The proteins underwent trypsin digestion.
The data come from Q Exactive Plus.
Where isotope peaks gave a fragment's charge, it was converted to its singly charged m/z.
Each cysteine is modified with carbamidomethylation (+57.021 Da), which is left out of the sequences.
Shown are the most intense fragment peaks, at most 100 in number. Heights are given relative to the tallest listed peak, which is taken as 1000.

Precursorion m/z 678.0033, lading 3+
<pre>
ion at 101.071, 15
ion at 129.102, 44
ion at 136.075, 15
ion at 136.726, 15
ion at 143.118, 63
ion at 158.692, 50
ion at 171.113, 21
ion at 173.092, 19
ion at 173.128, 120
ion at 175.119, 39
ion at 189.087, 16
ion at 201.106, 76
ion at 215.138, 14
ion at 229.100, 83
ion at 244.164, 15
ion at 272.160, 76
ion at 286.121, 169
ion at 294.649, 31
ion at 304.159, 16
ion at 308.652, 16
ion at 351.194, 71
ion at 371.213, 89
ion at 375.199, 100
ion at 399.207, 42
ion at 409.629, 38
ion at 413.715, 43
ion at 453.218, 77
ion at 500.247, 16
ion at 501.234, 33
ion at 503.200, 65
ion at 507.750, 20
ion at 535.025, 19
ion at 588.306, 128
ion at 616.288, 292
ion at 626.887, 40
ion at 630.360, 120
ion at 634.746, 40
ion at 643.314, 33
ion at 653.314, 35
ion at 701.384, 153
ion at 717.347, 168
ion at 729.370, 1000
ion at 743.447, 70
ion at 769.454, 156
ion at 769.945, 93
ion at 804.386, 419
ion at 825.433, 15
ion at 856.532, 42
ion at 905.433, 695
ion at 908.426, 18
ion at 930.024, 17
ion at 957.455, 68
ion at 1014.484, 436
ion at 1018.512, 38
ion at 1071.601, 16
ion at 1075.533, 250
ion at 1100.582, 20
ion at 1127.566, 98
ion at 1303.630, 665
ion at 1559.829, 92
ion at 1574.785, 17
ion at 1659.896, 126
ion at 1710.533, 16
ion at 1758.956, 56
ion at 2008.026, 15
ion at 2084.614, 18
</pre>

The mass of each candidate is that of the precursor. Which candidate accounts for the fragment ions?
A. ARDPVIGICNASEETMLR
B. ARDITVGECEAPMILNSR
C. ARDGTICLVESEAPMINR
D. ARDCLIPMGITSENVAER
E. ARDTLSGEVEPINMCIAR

ARDCLIPMGITSENVAER, candidate D. The b and y ion matches total 1 for A, 1 for B, 4 for C, 20 for D and 1 for E.

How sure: secure
Annotated peaks:
729.370	b6+
905.433	y8+
1303.630	y12+
1014.484	b9+
804.386	y7+
616.288	b5+
1075.533	y10+
286.121	int. PMG
717.347	y6+
588.306	y5+
375.199	y3+
1127.566	b10+
229.100	int. PM
453.218	y8++
272.160	int. GIT
201.106	int. PM-CO
957.455	b8+
503.200	b4+
143.118	int. GI-CO
413.715	b7++
399.207	int. IPMG
175.119	y1+
1018.512	y9+
643.314	y12-H2O++
171.113	int. GI
507.750	b9++
308.652	b5++
189.087	int. TS
304.159	y2+
215.138	int. IT